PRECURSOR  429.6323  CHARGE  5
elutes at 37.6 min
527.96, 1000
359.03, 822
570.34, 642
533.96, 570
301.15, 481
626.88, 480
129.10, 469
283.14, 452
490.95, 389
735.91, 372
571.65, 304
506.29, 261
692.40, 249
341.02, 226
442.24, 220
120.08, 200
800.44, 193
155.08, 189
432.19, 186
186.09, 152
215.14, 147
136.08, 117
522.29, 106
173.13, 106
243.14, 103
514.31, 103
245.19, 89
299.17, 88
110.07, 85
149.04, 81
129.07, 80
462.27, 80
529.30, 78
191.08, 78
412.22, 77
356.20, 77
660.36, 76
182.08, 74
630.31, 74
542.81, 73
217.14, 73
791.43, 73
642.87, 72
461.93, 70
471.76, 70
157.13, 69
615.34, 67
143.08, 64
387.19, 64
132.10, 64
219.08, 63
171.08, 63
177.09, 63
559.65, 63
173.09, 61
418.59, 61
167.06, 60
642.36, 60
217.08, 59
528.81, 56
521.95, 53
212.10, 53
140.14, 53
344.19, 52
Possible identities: {"ATQMLESMIKKPRPTRAEG": "99%"}
Modified residues: none; Elemental formula: C90H158N28O28S2; Calculated monoisotopic mass: 2143.1242 Da; Precursor error: +0.4 ppm; Intensity explained: 50%; Backbone bonds with an ion: 11 of 18; From protein: Pyruvate kinase PKM (PKM, P14618); Neutral mass: 2143.125 Da; Order not shown by the fragments: A1-T2, P12-R13, P14-G19
Peak assignments:
527.96, 1000 <?>
359.03, 822 <?>
570.34, 642 <y10^2>
533.96, 570 <y14^3>
301.15, 481 <b3>
626.88, 480 <y11^2>
129.10, 469 <?>
283.14, 452 <b3-H2O>
490.95, 389 <y13^3>
735.91, 372 <y13^2>
571.65, 304 <?>
506.29, 261 <y9^2>
692.40, 249 <y12^2>
341.02, 226 <?>
442.24, 220 <y8^2>
120.08, 200 <?>
800.44, 193 <y14^2>
155.08, 189 <b2-H2O>
432.19, 186 <b4>
186.09, 152 <?>
215.14, 147 <int LE-CO>
136.08, 117 <?>
522.29, 106 <?>
173.13, 106 <?>
243.14, 103 <int LE>
514.31, 103 <?>
245.19, 89 <?>
299.17, 88 <?>
110.07, 85 <?>
149.04, 81 <?>
129.07, 80 <?>
462.27, 80 <y12^3 isotope>
529.30, 78 <?>
191.08, 78 <int SM-CO>
412.22, 77 <?>
356.20, 77 <?>
660.36, 76 <?>
182.08, 74 <?>
630.31, 74 <y6>
542.81, 73 <?>
217.14, 73 <?>
791.43, 73 <y14-H2O^2>
642.87, 72 <?>
461.93, 70 <y12^3>
471.76, 70 <?>
157.13, 69 <?>
615.34, 67 <y16^3>
143.08, 64 <?>
387.19, 64 <?>
132.10, 64 <?>
219.08, 63 <int SM>
171.08, 63 <?>
177.09, 63 <?>
559.65, 63 <?>
173.09, 61 <b2>
418.59, 61 <?>
167.06, 60 <?>
642.36, 60 <?>
217.08, 59 <int ES>
528.81, 56 <?>
521.95, 53 <?>
212.10, 53 <?>
140.14, 53 <?>
344.19, 52 <?>

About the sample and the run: Organisms in this study: Escherichia coli and Homo sapiens. Sample conditions: strain: A549; material: cells. Enzyme field: none; sample not digested. Data were collected with HCD fragmentation on Orbitrap Exploris 480.